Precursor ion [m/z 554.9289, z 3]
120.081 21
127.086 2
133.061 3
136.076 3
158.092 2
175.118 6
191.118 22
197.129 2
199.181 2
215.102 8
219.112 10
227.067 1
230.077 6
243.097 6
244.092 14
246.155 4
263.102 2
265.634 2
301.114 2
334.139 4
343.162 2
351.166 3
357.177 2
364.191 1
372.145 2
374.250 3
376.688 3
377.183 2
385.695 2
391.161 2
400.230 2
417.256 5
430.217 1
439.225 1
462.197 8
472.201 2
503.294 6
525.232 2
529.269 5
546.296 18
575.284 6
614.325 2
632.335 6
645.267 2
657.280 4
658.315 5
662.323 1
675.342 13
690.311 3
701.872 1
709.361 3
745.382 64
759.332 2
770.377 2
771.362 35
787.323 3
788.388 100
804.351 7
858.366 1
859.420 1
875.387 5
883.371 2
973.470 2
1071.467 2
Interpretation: unassigned

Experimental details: Sample organism: Pseudomonas aeruginosa BWHPSA046. The proteins underwent trypsin digestion. The mass spectrometer was Q Exactive Plus. Fragments with a clear isotope pattern were recalculated as singly charged ions.